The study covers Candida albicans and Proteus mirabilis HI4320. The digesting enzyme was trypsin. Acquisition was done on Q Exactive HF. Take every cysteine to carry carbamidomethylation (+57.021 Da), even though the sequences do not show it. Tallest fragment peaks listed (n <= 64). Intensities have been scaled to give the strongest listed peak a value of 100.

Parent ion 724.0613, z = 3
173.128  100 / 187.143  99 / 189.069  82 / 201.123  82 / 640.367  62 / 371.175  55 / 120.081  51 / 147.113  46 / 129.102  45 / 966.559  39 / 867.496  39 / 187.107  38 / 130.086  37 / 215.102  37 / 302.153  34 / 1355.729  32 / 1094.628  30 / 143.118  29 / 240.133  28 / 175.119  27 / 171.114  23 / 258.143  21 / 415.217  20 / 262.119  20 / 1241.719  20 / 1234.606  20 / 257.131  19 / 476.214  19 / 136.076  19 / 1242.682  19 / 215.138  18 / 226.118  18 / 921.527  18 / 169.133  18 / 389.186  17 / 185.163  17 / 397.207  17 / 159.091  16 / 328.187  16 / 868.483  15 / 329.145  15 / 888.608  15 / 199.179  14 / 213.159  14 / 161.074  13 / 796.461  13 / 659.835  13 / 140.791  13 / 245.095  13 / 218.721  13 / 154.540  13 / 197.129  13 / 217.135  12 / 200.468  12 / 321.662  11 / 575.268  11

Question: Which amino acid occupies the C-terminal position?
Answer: K = lysine.

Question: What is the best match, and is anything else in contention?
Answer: MGISIVDVNFQVARPPEAVK (prob. 99%)

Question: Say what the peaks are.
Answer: imm. F 120.081, y1-H2O 129.102, y1-NH3 130.086, y1 147.113, a2 161.074, b2 189.069, int. GIS-H2O 240.133, int. GIS 258.143, b3 302.153, int. IVD 328.187, int. DVN 329.145, b4-H2O 371.175, b4 389.186, int. PEAV 397.207, int. SIVD 415.217, int. DVNF 476.214, y6 640.367, y7 796.461, y8 867.496, y9 966.559, y10 1094.628, y11 1241.719, y12 1355.729

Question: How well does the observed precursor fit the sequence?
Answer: Theoretical m/z = 724.0611, thus error = +0.2 ppm.

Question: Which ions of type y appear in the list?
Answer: y1, y6, y7, y8, y9, y10, y11 and y12.

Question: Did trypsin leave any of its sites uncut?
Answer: Zero.